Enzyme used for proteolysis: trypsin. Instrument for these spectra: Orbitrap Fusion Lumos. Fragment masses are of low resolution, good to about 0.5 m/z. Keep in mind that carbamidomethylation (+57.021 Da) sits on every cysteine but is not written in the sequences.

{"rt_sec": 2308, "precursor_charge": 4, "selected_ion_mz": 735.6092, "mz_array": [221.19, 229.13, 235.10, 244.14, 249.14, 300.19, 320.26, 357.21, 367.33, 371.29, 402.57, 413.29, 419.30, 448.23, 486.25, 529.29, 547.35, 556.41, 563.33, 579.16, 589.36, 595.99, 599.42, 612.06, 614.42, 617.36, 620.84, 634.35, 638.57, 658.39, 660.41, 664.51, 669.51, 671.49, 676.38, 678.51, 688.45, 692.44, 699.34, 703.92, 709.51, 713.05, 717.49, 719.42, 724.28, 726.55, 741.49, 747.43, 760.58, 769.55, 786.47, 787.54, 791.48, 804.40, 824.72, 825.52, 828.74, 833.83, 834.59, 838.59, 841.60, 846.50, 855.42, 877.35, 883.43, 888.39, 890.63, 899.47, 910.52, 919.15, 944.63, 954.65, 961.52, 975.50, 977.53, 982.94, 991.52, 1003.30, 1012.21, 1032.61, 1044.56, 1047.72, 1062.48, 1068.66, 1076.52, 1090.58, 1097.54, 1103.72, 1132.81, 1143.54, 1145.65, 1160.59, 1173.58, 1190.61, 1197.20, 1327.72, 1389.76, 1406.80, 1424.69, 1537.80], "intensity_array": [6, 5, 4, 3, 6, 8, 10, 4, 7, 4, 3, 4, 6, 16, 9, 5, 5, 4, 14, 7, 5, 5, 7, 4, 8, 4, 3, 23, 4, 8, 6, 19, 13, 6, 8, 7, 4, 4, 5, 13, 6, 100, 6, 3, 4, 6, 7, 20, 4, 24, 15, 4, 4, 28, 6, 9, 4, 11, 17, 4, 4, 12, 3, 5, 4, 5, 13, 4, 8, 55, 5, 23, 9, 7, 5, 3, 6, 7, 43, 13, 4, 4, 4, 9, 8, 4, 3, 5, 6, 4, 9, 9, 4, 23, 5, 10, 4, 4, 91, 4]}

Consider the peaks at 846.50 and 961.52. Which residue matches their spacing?
The gap comes to 115.02. The residue that fits is aspartate (D), residue mass 115.03.

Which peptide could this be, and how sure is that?
1. TFAVQEGAIDAGLEIPHNDDVLADWSR | near certain

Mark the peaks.
221.19: a2 | 244.14: y2-H2O | 249.14: b2 | 320.26: b3 | 419.30: b4 | 448.23: y3 | 529.29: b5-H2O | 547.35: b5 | 563.33: y4 | 617.36: y5-NH3 | 634.35: y5 | 658.39: b6-H2O | 664.51: y11 2+ | 676.38: b6 | 713.05: y19 3+ or y12 2+ | 747.43: y6 | 769.55: y13 2+ | 786.47: b8-H2O | 787.54: b8-H2O isotope | 804.40: b8 | 833.83: y14 2+ | 846.50: y7 | 890.63: y15 2+ | 899.47: b9-H2O | 919.15: y16 2+ | 954.65: y17 2+ | 961.52: y8 | 1012.21: y18 2+ | 1032.61: b10 | 1047.72: b20 2+ | 1068.66: y19 2+ | 1076.52: y9 | 1103.72: b11 | 1143.54: b12-NH3 | 1160.59: b12 | 1173.58: y10-NH3 | 1190.61: y10 | 1197.20: y22 2+ | 1327.72: y11 | 1424.69: y12 | 1537.80: y13

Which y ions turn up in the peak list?
y3, y4, y5, y6, y7, y8, y9, y10, y11, y12, y13, y14, y15, y16, y17, y18, y19 and y22.

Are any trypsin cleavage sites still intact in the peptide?
Missed cleavages: none.

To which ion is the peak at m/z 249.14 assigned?
mz=249.14; ion=b2; description=the first 2 residues (TF), charge 1+